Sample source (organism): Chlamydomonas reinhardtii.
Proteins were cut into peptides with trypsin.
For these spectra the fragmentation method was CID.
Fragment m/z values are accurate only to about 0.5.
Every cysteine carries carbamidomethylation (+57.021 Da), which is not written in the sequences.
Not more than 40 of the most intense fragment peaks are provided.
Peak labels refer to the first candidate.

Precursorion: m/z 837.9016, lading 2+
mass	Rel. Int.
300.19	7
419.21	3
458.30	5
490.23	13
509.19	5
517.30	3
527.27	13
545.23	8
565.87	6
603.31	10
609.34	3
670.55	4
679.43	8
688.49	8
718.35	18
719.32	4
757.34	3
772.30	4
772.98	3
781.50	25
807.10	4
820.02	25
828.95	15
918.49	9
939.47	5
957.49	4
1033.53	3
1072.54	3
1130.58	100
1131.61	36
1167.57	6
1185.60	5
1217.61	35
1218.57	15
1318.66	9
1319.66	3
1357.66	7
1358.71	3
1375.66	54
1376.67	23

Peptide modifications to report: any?
No, none.

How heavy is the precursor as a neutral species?
The expression (m/z − 1.00728) × 2 evaluates to 1673.789 Da.

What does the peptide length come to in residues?
15 amino acid residues.

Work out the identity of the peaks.
ion	m/z
b2	300.19
y3	419.21
b4	458.30
y4	490.23
b5-H2O	527.27
b5	545.23
y10++	565.87
y5	603.31
y11++	609.34
y13-H2O++	679.43
y13++	688.49
y6	718.35
y6 M+1	719.32
b7	757.34
y14++	781.50
precursor-H2O++	828.95
y8	918.49
b9-H2O	939.47
b9	957.49
y9	1033.53
b10	1072.54
y10	1130.58
y10 M+1	1131.61
b11-H2O	1167.57
b11	1185.60
y11	1217.61
y11 M+1	1218.57
y12	1318.66
y12 M+1	1319.66
y13	1375.66
y13 M+1	1376.67

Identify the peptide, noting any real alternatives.
IWGTSPDSIDIAEDR
Reliability: firm

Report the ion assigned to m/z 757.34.
The peak at m/z 757.34 comes from b7, that is, the first 7 residues (IWGTSPD), charge 1+.

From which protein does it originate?
Carbamoyl phosphate synthase arginine-specific large chain, chloroplastic (CHLRE_08g358580v5, A0A2K3DGA4), residues 752 to 766.